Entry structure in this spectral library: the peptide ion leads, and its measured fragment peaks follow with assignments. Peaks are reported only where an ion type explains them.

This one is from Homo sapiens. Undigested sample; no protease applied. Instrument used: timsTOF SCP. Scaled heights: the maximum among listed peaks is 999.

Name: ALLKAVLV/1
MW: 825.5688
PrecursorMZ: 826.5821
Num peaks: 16
231.169 37 y(2)
284.198 22 int. AVL
298.215 130 b(3)
330.242 27 y(3)
412.295 290 int. LKAV
426.307 136 b(4)
469.351 126 a(5)
479.337 232 b(5)-H2O
497.347 999 b(5)
529.372 238 y(5)
578.400 28 b(6)-H2O
596.414 916 b(6)
642.456 48 y(6)
681.513 44 a(7)
709.501 597 b(7)
808.575 150 p-H2O
Match confidence: very strong

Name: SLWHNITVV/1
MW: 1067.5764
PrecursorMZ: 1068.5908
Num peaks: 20
365.196 59 int. HNI
466.240 82 int. HNIT
496.265 77 a(4)
524.264 450 b(4)
527.325 23 y(5)-H2O
551.272 94 int. LWHN
610.311 97 a(5)
638.307 787 b(5)
665.369 45 y(6)-NH3
682.392 325 y(6)
723.393 202 a(6)
733.374 26 b(6)-H2O
751.392 999 b(6)
834.427 267 b(7)-H2O
852.441 313 b(7)
868.478 126 y(7)
933.503 310 b(8)-H2O
951.508 218 b(8)
952.524 63 b(8)+i
1051.553 138 p-NH3
Match confidence: very strong